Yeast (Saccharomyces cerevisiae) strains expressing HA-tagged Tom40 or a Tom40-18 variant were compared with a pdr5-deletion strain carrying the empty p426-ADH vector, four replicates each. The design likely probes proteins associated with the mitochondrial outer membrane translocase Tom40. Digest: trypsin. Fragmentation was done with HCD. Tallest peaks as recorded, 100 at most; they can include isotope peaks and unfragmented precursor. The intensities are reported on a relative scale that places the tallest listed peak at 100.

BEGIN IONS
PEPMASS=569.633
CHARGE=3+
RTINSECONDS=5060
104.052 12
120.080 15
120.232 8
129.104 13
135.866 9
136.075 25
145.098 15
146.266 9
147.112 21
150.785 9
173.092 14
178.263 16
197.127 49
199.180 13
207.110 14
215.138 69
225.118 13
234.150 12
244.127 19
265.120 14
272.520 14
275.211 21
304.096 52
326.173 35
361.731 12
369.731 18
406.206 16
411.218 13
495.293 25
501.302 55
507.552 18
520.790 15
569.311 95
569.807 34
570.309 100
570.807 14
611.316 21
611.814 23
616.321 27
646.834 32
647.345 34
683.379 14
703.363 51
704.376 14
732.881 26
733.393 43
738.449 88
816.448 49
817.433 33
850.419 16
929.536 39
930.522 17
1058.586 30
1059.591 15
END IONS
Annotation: 147.112 y_1 +K, 275.211 y_2 +K, 501.302 y_4 +PE, 616.321 y_5 +D, 703.363 y_6 +S, 816.448 y_7 +L, 929.536 y_8 +I, 1058.586 y_9 +E, 611.316 y_10(2+) +Y, 646.834 y_11(2+) +A, 732.881 y_13(2+) +TA, 129.104 y_1-H2O, 520.790 y_9-H2O(2+), 326.173 b_3-H2O, 215.138 a_2, 145.098 internal TA-CO, 173.092 internal TA, 244.127 internal TAA, 136.075 imm(Y), 611.814 y_10(2+) 13C, 1059.591 y_9 13C
Peptide: EITAAYEILSDPEKK
Confidence in the match: confident, 99%
Molecular formula: C76H123N17O27
Theoretical neutral mass: 1705.8774 Da
Matched intensity: 42%
Bond coverage: 11 of 14
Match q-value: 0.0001
Neutral mass: 1705.877 Da